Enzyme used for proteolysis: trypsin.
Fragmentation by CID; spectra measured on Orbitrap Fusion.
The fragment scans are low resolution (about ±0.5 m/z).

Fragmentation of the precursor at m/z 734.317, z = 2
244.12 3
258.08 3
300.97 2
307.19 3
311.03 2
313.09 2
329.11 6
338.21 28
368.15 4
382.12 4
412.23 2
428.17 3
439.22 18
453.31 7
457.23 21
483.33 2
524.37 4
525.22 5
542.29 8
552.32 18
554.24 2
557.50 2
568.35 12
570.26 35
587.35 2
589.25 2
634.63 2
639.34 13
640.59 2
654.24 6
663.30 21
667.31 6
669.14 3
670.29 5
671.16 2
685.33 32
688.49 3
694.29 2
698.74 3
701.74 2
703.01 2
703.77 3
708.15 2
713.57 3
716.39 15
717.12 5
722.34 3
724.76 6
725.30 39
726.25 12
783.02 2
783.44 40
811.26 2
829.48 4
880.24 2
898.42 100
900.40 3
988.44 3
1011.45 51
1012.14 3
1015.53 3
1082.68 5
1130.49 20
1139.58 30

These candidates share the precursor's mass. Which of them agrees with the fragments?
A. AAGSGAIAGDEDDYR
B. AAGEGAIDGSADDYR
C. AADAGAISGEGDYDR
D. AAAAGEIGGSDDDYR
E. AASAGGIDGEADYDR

Answer: B

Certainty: 0.99
Peak annotations: 311.03 b4-H2O+ | 329.11 b4+ | 338.21 y2+ | 368.15 b5-H2O+ | 439.22 b6-H2O+ | 453.31 y3+ | 457.23 b6+ | 552.32 b7-H2O+ | 568.35 y4+ | 570.26 b7+ or y11++ | 639.34 y5+ | 663.30 y13++ | 667.31 b8-H2O+ | 685.33 b8+ | 725.30 p-H2O++ | 783.44 y7+ | 829.48 b10+ | 898.42 y8+ | 900.40 b11+ | 1011.45 y9+ | 1015.53 b12+ | 1130.49 b13+ | 1139.58 y11+